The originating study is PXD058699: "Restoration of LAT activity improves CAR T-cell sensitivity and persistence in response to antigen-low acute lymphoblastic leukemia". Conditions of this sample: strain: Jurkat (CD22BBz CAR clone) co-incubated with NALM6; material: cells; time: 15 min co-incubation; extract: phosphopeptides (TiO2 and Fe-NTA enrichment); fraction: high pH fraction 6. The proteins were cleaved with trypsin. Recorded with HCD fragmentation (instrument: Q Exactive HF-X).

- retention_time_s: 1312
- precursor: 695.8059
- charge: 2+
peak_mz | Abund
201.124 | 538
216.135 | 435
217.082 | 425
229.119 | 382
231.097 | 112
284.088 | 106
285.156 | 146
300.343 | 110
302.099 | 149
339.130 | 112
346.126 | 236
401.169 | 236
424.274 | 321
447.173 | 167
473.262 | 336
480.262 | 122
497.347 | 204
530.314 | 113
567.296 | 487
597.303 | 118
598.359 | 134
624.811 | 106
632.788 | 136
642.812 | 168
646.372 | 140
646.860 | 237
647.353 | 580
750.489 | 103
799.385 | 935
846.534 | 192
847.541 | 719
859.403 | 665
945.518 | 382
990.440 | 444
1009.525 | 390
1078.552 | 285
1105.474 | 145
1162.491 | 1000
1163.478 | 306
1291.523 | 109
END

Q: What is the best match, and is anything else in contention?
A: VEGDMYESANNR[+6.0201] (0.99)

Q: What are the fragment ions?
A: y4 (480.262); y5 (567.296); y7 (859.403); y8 (990.440); y9 (1105.474); y10 (1162.491); y11 (1291.523); b2 (229.119); b4 (401.169); a2 (201.124); EGD-H2O internal (284.088); EGD internal (302.099)

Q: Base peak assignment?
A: m/z 1162.491 is y10: the last 10 residues (GDMYESANNR), charge 1+.